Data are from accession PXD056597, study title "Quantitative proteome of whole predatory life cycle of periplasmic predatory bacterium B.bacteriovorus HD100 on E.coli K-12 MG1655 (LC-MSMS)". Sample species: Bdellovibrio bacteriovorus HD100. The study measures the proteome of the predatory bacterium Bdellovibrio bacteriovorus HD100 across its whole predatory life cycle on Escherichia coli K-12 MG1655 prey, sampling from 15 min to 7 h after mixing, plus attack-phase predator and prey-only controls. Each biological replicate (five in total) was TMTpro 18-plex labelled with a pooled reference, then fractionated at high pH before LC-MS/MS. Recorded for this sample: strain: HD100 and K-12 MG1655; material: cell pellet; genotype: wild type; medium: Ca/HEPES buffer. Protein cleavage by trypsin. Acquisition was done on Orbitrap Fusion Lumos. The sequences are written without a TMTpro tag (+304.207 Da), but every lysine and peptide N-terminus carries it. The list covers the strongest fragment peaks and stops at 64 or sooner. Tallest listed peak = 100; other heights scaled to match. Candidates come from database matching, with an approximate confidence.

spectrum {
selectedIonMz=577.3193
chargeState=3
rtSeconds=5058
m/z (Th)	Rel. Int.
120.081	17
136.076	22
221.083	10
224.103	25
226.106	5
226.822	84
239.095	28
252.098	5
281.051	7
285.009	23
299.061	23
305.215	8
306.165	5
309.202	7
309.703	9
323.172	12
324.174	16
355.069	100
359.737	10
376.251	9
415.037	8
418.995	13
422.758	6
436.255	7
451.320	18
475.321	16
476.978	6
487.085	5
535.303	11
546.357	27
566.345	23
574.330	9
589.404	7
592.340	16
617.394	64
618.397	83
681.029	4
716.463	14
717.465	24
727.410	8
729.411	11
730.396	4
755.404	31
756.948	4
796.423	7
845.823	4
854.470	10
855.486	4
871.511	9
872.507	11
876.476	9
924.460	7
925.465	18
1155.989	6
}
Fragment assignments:
ion	m/z
y1 +K	451.320
y2 +D	566.345
y3 +Y	729.411
y4 +F	876.476
b2 +WT	592.340
b3 +Y	755.404
b4 +V	854.470
b2-H2O	574.330
a3	727.410
immonium F	120.081
immonium Y	136.076
intact tag	305.215
Best match: WTYVFYDK (prob. 0.99)
Formula: C73[13C]14H122N12[15N]4O20
Calculated mass: 1728.9372 Da
Error: -0.7 ppm
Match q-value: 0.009
Protein match: Putative lipoprotein (Bd0275, Q6MR26)
Protein's organism: Bdellovibrio bacteriovorus
Observed mass: 1728.936 Da
Residues whose order the peaks leave open: W1-T2